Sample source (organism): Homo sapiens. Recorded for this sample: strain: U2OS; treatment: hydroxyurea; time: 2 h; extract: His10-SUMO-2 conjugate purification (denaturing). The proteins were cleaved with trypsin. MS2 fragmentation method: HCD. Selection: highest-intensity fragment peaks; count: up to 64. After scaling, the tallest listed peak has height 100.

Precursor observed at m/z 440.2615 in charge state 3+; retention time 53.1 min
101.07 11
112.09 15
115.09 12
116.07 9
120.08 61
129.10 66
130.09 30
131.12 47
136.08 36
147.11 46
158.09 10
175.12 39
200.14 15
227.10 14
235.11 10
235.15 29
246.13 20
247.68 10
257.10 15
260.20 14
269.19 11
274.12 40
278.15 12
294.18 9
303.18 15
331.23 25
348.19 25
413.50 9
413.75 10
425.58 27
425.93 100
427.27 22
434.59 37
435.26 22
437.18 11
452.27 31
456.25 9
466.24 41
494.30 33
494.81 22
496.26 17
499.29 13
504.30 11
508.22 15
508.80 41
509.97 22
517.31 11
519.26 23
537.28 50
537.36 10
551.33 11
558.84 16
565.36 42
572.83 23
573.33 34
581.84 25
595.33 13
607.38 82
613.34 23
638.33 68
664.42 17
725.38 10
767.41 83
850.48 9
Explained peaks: 175.12 (y_1 +R), 303.18 (y_2 +Q), 466.24 (y_3 +Y), 537.28 (y_4 +A), 638.33 (y_5 +T), 850.48 (y_7 +LV), 235.15 (b_3^2+ +[Carbamyl]-LRR), 427.27 (b_7^2+), 508.80 (b_8^2+ +Y), 572.83 (b_9^2+ +Q), 158.09 (y_1-NH3), 573.33 (y_9-NH3^2+), 452.27 (b_3-NH3), 565.36 (b_4-NH3), 664.42 (b_5-NH3), 129.10 (a_1), 434.59 (precursor-NH3^3+), 101.07 (imm Q), 112.09 (imm R-NH3), 136.08 (imm Y)
Candidates, best first: {"[Carbamyl]-LRRLVTAYQR": "99%"}
Mods: carbamylation on the N-terminus | Elemental formula: C57H99N21O15 | Error: -0.2 ppm | Bonds covered: 6 of 9 | From protein: Chromodomain-helicase-DNA-binding protein 8 (CHD8, Q9HCK8) | Observed mass: 1317.763 Da | Order not fixed by the main ion series: L1-R3, L4-V5